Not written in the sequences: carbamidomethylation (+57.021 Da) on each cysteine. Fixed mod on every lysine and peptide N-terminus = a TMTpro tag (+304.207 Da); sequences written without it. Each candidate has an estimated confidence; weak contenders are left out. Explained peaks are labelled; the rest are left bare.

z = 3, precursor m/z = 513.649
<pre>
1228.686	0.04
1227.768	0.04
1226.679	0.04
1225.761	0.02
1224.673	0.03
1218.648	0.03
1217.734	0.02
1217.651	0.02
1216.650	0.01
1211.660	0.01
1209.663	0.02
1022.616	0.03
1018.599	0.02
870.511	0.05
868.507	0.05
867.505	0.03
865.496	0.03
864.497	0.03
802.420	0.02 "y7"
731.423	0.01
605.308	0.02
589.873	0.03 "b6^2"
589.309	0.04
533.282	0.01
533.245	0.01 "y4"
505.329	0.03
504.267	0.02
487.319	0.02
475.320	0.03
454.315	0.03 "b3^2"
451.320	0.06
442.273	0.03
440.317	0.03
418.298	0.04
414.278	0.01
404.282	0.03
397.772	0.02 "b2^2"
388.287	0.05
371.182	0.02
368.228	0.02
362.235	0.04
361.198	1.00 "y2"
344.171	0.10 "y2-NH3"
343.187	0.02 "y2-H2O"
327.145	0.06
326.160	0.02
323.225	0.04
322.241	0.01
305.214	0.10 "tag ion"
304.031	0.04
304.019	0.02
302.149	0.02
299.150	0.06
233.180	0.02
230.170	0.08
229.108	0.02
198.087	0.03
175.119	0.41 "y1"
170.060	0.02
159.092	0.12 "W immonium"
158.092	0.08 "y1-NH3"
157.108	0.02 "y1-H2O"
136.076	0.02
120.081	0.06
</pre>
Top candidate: KGIVGDWR
Match probability: 99%
Calculated mass: 1537.9226 Da
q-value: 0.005
Observed mass: 1537.925 Da
Residues the ladder does not order: G5-D6

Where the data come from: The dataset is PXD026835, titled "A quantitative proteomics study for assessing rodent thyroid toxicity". Sample source (organism): Rattus norvegicus. Sample conditions: strain: Wistar (RjHan:WI), male; material: liver; fraction: 2. Digestion protease: trypsin. Tandem mass spectra were obtained on Q Exactive HF by means of HCD fragmentation.